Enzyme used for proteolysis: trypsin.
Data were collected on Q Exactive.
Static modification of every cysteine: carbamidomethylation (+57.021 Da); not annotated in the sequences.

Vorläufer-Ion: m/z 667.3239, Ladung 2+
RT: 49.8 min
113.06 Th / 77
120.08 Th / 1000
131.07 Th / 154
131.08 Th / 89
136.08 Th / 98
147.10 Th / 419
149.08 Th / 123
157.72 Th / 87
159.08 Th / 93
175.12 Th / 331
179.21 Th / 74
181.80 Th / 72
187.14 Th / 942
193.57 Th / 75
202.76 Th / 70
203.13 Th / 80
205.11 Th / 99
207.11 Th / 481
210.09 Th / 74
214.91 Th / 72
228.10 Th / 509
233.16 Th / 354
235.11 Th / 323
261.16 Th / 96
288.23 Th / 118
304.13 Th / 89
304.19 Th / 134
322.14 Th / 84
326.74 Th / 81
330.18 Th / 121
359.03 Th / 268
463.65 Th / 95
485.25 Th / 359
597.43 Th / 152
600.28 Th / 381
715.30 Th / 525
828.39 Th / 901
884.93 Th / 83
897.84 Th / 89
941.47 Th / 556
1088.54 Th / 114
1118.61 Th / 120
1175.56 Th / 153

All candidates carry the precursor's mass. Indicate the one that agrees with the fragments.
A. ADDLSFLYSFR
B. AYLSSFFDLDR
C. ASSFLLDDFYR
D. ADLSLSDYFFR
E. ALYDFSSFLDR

ASSFLLDDFYR (C).

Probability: 0.99
Assignments: 120.08 -> imm. F; 131.08 -> a2; 136.08 -> imm. Y; 159.08 -> b2; 175.12 -> y1; 207.11 -> SF-28 internal; 228.10 -> b3-18; 233.16 -> FL-28 internal; 235.11 -> SF internal; 261.16 -> FL internal; 304.13 -> SSF-18 internal; 322.14 -> SSF internal; 485.25 -> y3; 600.28 -> y4; 715.30 -> y5; 828.39 -> y6; 941.47 -> y7; 1088.54 -> y8; 1175.56 -> y9